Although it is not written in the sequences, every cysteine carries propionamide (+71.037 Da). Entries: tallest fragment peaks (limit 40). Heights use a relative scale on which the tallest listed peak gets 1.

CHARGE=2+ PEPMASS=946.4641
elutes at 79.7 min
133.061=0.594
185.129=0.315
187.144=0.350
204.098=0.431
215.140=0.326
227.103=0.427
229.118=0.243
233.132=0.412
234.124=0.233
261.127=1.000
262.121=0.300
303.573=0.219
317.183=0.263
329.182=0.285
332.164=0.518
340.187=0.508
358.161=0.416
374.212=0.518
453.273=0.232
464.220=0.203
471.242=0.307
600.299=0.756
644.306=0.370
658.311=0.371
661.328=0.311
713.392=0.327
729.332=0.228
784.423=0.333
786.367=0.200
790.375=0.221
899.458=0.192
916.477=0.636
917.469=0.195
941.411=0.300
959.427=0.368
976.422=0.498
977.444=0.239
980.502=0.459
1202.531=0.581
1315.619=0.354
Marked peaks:
133.06  y1
187.14  a2
204.10  y2
215.14  b2
317.18  y3
329.18  b3
332.16  int M[Oxidation]LA
340.19  int PEL
374.21  int LLM[Oxidation]
453.27  int PELL
464.22  y4
644.31  b6-NH3
661.33  b6
713.39  int PELLM[Oxidation]L
790.38  b7
899.46  y8-NH3
916.48  y8
1202.53  b11
1315.62  b12
Best hit: TLNFNAEGEPELLM[Oxidation]LAN (0.99)
Elemental formula: C82H130N20O29S
Calculated mass: 1890.9033 Da
Mass error: +5.5 ppm
Intensity explained: 48%
Bonds covered: 11 of 16
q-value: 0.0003
From protein: Carbonic anhydrase 2 (CA2, P00921)
Neutral mass: 1890.914 Da
Specificity: one end was not made by the enzyme
Order not shown by the fragments: T1-L2, F4-A6, G8-E9, P10-E11

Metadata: Species: Bos taurus. Recorded for this sample: strain: German Holstein; material: kidney cortex and medulla; medium: total mixed ration, 15% crude protein. The peptides result from digestion with trypsin. The measurements were made on Q Exactive HF.